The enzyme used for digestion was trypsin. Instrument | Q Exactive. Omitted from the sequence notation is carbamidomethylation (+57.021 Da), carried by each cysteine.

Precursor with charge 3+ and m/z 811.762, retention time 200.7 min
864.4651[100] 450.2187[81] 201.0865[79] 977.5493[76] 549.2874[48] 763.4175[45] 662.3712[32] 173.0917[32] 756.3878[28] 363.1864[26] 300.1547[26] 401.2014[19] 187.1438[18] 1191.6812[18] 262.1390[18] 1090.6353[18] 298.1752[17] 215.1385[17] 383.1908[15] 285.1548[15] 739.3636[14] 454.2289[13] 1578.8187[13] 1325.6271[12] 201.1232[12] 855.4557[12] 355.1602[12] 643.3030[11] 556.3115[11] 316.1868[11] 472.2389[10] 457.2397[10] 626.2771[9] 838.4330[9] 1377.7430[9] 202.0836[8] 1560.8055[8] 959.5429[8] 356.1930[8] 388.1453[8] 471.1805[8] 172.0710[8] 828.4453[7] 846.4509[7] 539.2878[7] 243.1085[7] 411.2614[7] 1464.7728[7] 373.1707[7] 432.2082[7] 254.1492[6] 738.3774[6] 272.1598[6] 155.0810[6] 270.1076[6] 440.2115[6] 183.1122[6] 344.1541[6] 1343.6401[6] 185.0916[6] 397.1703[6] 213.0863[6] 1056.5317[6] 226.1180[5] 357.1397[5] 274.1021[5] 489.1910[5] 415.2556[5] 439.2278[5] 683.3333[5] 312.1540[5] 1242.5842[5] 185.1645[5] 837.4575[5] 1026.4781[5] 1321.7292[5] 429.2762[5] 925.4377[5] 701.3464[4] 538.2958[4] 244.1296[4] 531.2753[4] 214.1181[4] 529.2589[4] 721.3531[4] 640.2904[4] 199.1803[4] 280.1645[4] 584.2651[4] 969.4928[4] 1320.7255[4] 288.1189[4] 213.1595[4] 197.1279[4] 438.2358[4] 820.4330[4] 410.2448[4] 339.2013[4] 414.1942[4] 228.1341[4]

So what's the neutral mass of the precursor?
2432.264 Da, the result of (m/z minus 1.00728) times 3.

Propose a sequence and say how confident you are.
AEVTAGNLVNSGETLLTTLVSTDK - very high, 99%

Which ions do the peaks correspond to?
172.0710: GN internal; 173.0917: a2; 183.1122: VT-H2O internal; 185.1645: LV-CO internal; 187.1438: TL-CO internal; 197.1279: TL-H2O internal; 201.0865: b2; 201.1232: VT internal; 202.0836: NS internal; 213.1595: LV internal; 214.1181: VN internal; 215.1385: TL internal; 228.1341: NL internal; 243.1085: AGN internal; 244.1296: y2-H2O; 262.1390: y2; 270.1076: GET-H2O internal; 272.1598: a3; 274.1021: SGE internal; 285.1548: GNL internal; 288.1189: GET internal; 298.1752: LTT-H2O internal; 300.1547: b3; 316.1868: LTT internal; 344.1541: TAGN internal; 356.1930: AGNL internal; 363.1864: y3; 383.1908: b4-H2O; 388.1453: NSGE internal; 401.2014: b4; 415.2556: TTLV internal; 432.2082: y4-H2O; 450.2187: y4; 454.2289: b5-H2O; 472.2389: b5; 529.2589: b6; 531.2753: y5-H2O; 549.2874: y5; 626.2771: b7-NH3; 643.3030: b7; 662.3712: y6; 738.3774: b8-H2O; 739.3636: b8-NH3; 756.3878: b8; 763.4175: y7; 838.4330: b9-NH3; 846.4509: y8-H2O; 855.4557: b9; 864.4651: y8; 959.5429: y9-H2O; 969.4928: b10; 977.5493: y9; 1056.5317: b11; 1090.6353: y10; 1191.6812: y11; 1242.5842: b13; 1320.7255: y12; 1321.7292: y12 13C; 1325.6271: b14-H2O; 1343.6401: b14; 1377.7430: y13; 1464.7728: y14; 1560.8055: y15-H2O; 1578.8187: y15

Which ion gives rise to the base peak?
m/z 864.4651 is due to y8, that is, the last 8 residues (TTLVSTDK), charge 1+.

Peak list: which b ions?
b2, b3, b4, b5, b6, b7, b8, b9, b10, b11, b13 and b14.

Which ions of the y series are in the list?
y2, y3, y4, y5, y6, y7, y8, y9, y10, y11, y12, y13, y14 and y15.